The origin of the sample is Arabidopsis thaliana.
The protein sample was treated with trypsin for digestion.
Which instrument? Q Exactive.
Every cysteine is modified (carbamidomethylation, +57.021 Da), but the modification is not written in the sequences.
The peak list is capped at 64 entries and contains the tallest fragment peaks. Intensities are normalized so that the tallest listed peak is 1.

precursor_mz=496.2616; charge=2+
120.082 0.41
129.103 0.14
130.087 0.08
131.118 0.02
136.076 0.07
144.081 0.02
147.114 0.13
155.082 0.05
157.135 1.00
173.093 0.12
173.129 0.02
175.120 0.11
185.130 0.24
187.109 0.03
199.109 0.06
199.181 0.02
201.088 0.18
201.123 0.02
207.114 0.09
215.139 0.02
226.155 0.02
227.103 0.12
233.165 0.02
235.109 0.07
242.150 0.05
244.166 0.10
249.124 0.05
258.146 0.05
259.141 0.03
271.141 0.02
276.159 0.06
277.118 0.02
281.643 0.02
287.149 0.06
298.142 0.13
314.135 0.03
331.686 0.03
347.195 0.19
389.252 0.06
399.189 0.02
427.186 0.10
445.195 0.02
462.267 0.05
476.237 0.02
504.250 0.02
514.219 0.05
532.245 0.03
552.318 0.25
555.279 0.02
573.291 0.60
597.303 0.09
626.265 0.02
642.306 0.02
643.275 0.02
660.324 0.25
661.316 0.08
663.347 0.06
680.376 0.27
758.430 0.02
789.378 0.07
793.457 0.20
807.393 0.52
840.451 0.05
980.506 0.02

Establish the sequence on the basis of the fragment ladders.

Neutral precursor mass: 990.509 Da, from m/z 496.2616 at charge 2+.

y fragments, read from the C-terminus, starting with one water and one proton (19.018):
y1 147.114: +128.096 = K
y2 276.159: +129.045 = E
y3 347.195: +71.036 = A
y4 476.237: +129.042 = E
y5 573.291: +97.054 = P
y6 660.324: +87.033 = S
y7 807.393: +147.069 = F
From the final y ion to the full peptide (MH+): 184.12 = a gap (could be A + L/I, in either order)

The steps fix <gap 184.12>FSPEAEK, where a mass stands for residues that they leave open.

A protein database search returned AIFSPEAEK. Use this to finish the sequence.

184.12 Da is AI, whose residues add up to 184.121.
The whole peptide comes to 990.502 Da, against 990.509 measured.

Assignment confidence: 0.99
Fragment ions: {"y1": 147.114, "y2": 276.159, "y3": 347.195, "y4": 476.237, "y5": 573.291, "y5^2+": 287.149, "y6": 660.324, "y7": 807.393, "b2": 185.130, "y1-H2O": 129.103, "y1-NH3": 130.087, "y2-H2O": 258.146, "y5-H2O": 555.279, "y7-H2O": 789.378, "a2": 157.135, "internal-EA-CO": 173.093, "internal-PE-CO": 199.109, "internal-EA": 201.088, "internal-FS-CO": 207.114, "internal-PE": 227.103, "internal-FS": 235.109, "internal-PEA": 298.142, "internal-SPE": 314.135, "internal-PEAE": 427.186, "imm. F": 120.082}